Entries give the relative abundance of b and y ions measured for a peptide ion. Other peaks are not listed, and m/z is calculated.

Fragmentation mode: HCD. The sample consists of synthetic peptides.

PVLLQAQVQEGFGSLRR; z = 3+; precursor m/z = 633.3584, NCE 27
175.119   1 = y1
197.128   30 = b2
310.213   21 = b3
396.727   2 = y7^2
423.297   7 = b4
461.249   1 = y8^2
525.278   1 = y9^2
551.355   3 = b5
574.812   3 = y10^2
622.392   1 = b6
638.841   6 = y11^2
674.360   24 = y12^2
738.389   39 = y13^2
750.451   1 = b7
792.448   1 = y7
794.931   49 = y14^2
851.473   100 = y15^2
901.008   17 = y16^2

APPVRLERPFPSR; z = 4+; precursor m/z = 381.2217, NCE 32
169.097   3 = b2
175.119   6 = y1
180.106   1 = y3^2
262.151   1 = y2
302.166   1 = y5^2
359.204   9 = y3
380.217   3 = y6^2
386.556   1 = y9^3
419.579   2 = y10^3
444.738   1 = y7^2
451.930   100 = y11^3
484.281   24 = y12^3
501.280   4 = y8^2
506.272   2 = y4
579.331   1 = y9^2
582.338   1 = b10^2
603.325   12 = y5
628.865   1 = y10^2
677.391   1 = y11^2

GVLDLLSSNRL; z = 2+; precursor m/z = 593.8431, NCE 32
132.102   1 = y1
157.097   18 = b2
270.181   10 = b3
288.203   2 = y2
345.201   1 = y6^2
385.208   22 = b4
401.743   1 = y7^2
402.246   5 = y3
489.278   20 = y4
498.292   13 = b5
515.798   1 = y9^2
528.296   1 = b10^2
576.310   100 = y5
611.376   2 = b6
689.394   79 = y6
698.408   1 = b7
802.478   33 = y7
899.483   3 = b9
917.505   49 = y8
1030.589   17 = y9
1055.584   1 = b10

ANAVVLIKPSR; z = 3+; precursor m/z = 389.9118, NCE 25
175.119   2 = y1
180.106   1 = y3^2
186.087   30 = b2
244.153   3 = y4^2
257.124   5 = b3
262.151   1 = y2
300.695   8 = y5^2
356.193   1 = b4
357.237   30 = y6^2
359.204   32 = y3
406.771   100 = y7^2
455.261   1 = b5
456.305   29 = y8^2
487.299   30 = y4
491.824   68 = y9^2
497.308   3 = b10^2
548.846   25 = y10^2
568.345   1 = b6
600.383   34 = y5
713.467   20 = y6
812.535   13 = y7
911.604   1 = y8

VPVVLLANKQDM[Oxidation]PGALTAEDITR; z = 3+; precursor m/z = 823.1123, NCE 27
175.119   7 = y1
197.128   82 = b2
276.167   5 = y2
296.197   100 = b3
389.251   18 = y3
395.265   48 = b4
504.278   13 = y4
508.349   41 = b5
572.304   69 = y11^2
589.351   11 = b11^2
621.433   24 = b6
633.320   13 = y5
645.822   10 = y12^2
662.868   18 = b12^2
692.471   12 = b7
704.357   32 = y6
739.905   7 = b14^2
767.364   2 = y14^2
775.424   18 = b15^2
805.405   81 = y7
831.412   11 = y15^2
882.490   4 = b17^2
888.433   31 = y16^2
918.489   51 = y8
923.952   66 = y17^2
934.608   3 = b9
980.494   71 = y18^2
989.526   19 = y9
1037.036   70 = y19^2
1046.548   23 = y10
1062.667   3 = b10
1086.570   49 = y20^2
1136.104   26 = y21^2
1143.600   74 = y11
1177.694   8 = b11
1184.631   7 = y22^2
1290.636   9 = y12
1324.729   19 = b12
1405.663   4 = y13
1533.721   2 = y14

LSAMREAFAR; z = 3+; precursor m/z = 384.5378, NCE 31
175.119   12 = y1
201.123   2 = b2
246.156   1 = y2
375.206   2 = y6^2
393.224   2 = y3
440.727   6 = y7^2
464.262   4 = y4
476.245   31 = y8^2
519.761   100 = y9^2
593.304   6 = y5

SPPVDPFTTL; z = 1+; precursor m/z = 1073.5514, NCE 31
185.092   56 = b2
233.150   9 = y2
282.145   35 = b3
334.197   13 = y3
381.213   16 = b4
481.266   5 = y4
496.240   95 = b5
578.318   100 = y5
693.345   17 = y6
740.361   22 = b7
841.409   21 = b8
889.467   16 = y8
942.457   8 = b9
986.519   38 = y9

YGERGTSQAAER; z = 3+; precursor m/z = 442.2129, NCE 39
175.119   81 = y1
188.103   3 = y3^2
221.092   8 = b2
223.622   2 = y4^2
304.162   23 = y2
332.656   1 = b6^2
350.135   2 = b3
375.199   63 = y3
440.201   2 = b8^2
446.236   97 = y4
488.252   11 = y9^2
506.236   5 = b4
552.773   12 = y10^2
563.257   6 = b5
574.294   16 = y5
581.284   100 = y11^2
661.326   15 = y6
664.305   8 = b6
751.337   11 = b7
762.374   3 = y7
819.396   14 = y8
879.396   4 = b8

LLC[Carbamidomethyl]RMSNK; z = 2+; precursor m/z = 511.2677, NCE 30
147.113   100 = y1
227.175   10 = b2
398.184   20 = y6^2
454.726   45 = y7^2
635.329   7 = y5
674.348   8 = b5
761.380   9 = b6
795.360   65 = y6
875.423   42 = b7
908.444   23 = y7

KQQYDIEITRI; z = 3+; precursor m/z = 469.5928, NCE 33
132.102   14 = y1
251.671   4 = y4^2
257.161   8 = b2
288.203   13 = y2
385.219   20 = b3
389.251   86 = y3
502.335   100 = y4
548.283   9 = b4
631.377   91 = y5
663.310   88 = b5
744.461   12 = y6
776.394   18 = b6
905.436   4 = b7

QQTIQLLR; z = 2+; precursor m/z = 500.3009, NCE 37
175.119   58 = y1
257.124   6 = b2
288.203   23 = y2
321.719   1 = y5^2
358.172   2 = b3
401.287   42 = y3
471.256   1 = b4
529.346   100 = y4
642.430   42 = y5
743.477   90 = y6
825.483   1 = b7
871.536   7 = y7